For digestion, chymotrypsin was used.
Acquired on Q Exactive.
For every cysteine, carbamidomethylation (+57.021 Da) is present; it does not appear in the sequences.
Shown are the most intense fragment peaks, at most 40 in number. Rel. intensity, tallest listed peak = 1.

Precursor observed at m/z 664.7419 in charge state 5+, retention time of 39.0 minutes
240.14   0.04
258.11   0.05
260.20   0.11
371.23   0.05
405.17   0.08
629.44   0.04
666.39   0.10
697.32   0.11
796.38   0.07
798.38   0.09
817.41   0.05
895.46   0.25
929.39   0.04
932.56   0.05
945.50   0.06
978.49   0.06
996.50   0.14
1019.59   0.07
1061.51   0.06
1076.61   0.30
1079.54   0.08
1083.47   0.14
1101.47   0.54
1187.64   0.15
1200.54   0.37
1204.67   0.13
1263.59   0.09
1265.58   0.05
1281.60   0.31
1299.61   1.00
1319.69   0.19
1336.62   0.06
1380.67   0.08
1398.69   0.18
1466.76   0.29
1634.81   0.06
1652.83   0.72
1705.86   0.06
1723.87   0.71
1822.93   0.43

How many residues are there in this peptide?
Residues: 32.

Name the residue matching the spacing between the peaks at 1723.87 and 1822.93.
The difference is 99.06, which corresponds to valine (V), residue mass 99.07.

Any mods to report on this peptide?
The answer is no.

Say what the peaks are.
260.20: y2 +KL
629.44: y5 +KIQ
932.56: y8 +SSE
1019.59: y9 +S
1076.61: y10 +G
1204.67: y11 +Q
1319.69: y12 +D
1466.76: y13 +F
1652.83: y15 +GE
1723.87: y16 +A
1822.93: y17 +V
371.23: b4
796.38: b8
895.46: b9 +V
996.50: b10 +T
1299.61: b13 +TSD
1398.69: b14 +V
1281.60: b26 2+
1187.64: y11-NH3
1634.81: y15-H2O
1705.86: y16-H2O
978.49: b10-H2O
1079.54: b11-H2O
1380.67: b14-H2O
258.11: internal AGE
405.17: internal TTSD

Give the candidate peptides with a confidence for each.
1. VVTAAHCGVTTSDVVVAGEFDQGSSSEKIQKL (almost certain, 99%)